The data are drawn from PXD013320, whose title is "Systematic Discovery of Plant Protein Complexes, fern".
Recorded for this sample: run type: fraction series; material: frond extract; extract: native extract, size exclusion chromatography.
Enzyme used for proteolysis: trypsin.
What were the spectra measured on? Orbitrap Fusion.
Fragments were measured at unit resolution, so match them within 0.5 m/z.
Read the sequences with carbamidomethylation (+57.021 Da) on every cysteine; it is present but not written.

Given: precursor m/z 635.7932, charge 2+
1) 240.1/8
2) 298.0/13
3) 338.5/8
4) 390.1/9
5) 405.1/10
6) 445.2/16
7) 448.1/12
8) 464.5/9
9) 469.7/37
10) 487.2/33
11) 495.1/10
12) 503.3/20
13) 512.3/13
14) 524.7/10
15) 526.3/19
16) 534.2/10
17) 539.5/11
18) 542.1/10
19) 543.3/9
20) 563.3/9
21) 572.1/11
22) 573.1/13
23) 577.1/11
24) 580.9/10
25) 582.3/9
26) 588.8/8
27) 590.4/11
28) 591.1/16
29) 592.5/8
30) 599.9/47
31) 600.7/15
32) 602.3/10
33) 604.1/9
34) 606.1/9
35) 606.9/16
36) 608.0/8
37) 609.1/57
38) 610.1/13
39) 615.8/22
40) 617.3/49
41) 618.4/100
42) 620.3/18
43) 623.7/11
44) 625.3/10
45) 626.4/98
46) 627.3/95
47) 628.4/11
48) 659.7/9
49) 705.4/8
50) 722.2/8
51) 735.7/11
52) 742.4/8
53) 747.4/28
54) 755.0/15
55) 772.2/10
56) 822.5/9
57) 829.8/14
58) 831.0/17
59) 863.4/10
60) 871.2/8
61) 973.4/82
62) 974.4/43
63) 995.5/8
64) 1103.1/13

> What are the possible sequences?
APEPEDELNEK (very likely, 95%)

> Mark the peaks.
y3 +NEK 390.1, y4 +L 503.3, y6 +DE 747.4, y8 +PE 973.4, y8²⁺ 487.2, b3 +APE 298.0, b9 995.5, b8-H2O 863.4, prec-H2O²⁺ 626.4, y8 M+1 974.4

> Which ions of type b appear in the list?
b3 and b9.

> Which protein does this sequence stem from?
AAA+ ATPase domain-containing protein (KP509_30G008600, A0A8T2QZW6), residues 2 to 12.